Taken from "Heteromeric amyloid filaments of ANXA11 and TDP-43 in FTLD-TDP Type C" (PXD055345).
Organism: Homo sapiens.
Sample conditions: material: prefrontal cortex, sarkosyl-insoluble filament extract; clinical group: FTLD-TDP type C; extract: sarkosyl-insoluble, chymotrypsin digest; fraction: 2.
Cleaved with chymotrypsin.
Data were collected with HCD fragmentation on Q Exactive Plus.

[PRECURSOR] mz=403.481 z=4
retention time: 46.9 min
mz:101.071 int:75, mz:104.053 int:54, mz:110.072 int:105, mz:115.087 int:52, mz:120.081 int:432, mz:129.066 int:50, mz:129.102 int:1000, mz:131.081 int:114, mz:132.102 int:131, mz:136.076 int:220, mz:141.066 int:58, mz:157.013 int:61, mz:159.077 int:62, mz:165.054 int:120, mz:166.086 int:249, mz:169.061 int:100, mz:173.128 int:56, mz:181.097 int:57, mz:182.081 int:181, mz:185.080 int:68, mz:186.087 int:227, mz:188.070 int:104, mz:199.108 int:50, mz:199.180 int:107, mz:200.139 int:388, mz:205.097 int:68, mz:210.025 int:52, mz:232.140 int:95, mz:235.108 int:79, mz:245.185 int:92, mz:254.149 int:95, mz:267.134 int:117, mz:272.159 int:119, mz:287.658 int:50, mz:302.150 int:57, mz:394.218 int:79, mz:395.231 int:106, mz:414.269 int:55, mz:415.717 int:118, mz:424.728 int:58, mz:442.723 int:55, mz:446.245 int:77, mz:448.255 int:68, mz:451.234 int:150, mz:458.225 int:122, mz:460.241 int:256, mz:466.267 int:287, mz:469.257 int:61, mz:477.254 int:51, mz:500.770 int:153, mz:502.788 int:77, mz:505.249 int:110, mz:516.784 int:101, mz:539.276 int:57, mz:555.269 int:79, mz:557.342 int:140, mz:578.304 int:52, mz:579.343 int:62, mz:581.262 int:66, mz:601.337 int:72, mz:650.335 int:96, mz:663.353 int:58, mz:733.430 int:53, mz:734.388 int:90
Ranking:
1. GQAKHQPTAIIAKTF	firm, 99%
Mods: none | Monoisotopic mass: 1609.8940 Da | Explained intensity: 37% | Cleavages seen: 9 of 14 | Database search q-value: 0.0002 | Species: Homo sapiens | Residues the ladder does not order: G1-Q2, A3-Q6, P7-T8
Explained peaks:
mz:101.071 int:75 <imm(Q)>, mz:104.053 int:54 <?>, mz:110.072 int:105 <imm(H)>, mz:115.087 int:52 <?>, mz:120.081 int:432 <imm(F)>, mz:129.066 int:50 <?>, mz:129.102 int:1000 <?>, mz:131.081 int:114 <?>, mz:132.102 int:131 <?>, mz:136.076 int:220 <?>, mz:141.066 int:58 <?>, mz:157.013 int:61 <?>, mz:159.077 int:62 <?>, mz:165.054 int:120 <?>, mz:166.086 int:249 <y1>, mz:169.061 int:100 <b2-NH3>, mz:173.128 int:56 <?>, mz:181.097 int:57 <?>, mz:182.081 int:181 <?>, mz:185.080 int:68 <?>, mz:186.087 int:227 <b2>, mz:188.070 int:104 <?>, mz:199.108 int:50 <?>, mz:199.180 int:107 <?>, mz:200.139 int:388 <?>, mz:205.097 int:68 <?>, mz:210.025 int:52 <?>, mz:232.140 int:95 <?>, mz:235.108 int:79 <?>, mz:245.185 int:92 <?>, mz:254.149 int:95 <?>, mz:267.134 int:117 <y2>, mz:272.159 int:119 <?>, mz:287.658 int:50 <?>, mz:302.150 int:57 <?>, mz:394.218 int:79 <int(KHQ)>, mz:395.231 int:106 <y3>, mz:414.269 int:55 <int(IAKT)>, mz:415.717 int:118 <b8-H2O²⁺>, mz:424.728 int:58 <b8²⁺>, mz:442.723 int:55 <?>, mz:446.245 int:77 <?>, mz:448.255 int:68 <y4-H2O>, mz:451.234 int:150 <b9-H2O²⁺>, mz:458.225 int:122 <?>, mz:460.241 int:256 <b9²⁺>, mz:466.267 int:287 <y4>, mz:469.257 int:61 <?>, mz:477.254 int:51 <?>, mz:500.770 int:153 <?>, mz:502.788 int:77 <?>, mz:505.249 int:110 <b5-NH3>, mz:516.784 int:101 <b10²⁺>, mz:539.276 int:57 <?>, mz:555.269 int:79 <?>, mz:557.342 int:140 <?>, mz:578.304 int:52 <?>, mz:579.343 int:62 <y5>, mz:581.262 int:66 <?>, mz:601.337 int:72 <?>, mz:650.335 int:96 <b6>, mz:663.353 int:58 <?>, mz:733.430 int:53 <?>, mz:734.388 int:90 <?>